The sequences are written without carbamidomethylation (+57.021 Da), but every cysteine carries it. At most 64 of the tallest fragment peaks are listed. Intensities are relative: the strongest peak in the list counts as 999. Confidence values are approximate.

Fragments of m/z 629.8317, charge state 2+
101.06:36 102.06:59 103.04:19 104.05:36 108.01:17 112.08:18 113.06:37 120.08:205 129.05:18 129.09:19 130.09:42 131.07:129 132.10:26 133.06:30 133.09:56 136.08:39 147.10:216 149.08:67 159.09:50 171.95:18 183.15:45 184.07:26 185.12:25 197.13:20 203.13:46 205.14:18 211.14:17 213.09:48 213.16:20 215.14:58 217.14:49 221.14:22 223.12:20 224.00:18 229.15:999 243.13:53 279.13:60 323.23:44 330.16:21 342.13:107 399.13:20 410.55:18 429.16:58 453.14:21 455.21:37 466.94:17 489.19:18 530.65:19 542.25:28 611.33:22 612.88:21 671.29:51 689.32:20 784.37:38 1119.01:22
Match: LESPDEIFVPL
Match confidence: 0.99
Other contenders: -
Mods: none | Monoisotopic mass: 1257.6493 Da | Error: -0.3 ppm | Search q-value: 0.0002 | Neutral mass: 1257.649 Da | Termini: one end was not made by the enzyme
Annotation: y1 132.10, y2 229.15, b2 243.13, b3 330.16, b5 542.25, b6 671.29, b7 784.37, y2-H2O 211.14, a2 215.14, int VP 197.13, int PD 213.09, int PDE 342.13, int ESPD 429.16, int PDEI 455.21, Imm-E 102.06, Imm-F 120.08

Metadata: enzyme=trypsin. MS2 spectra: HCD, acquired on Q Exactive HF.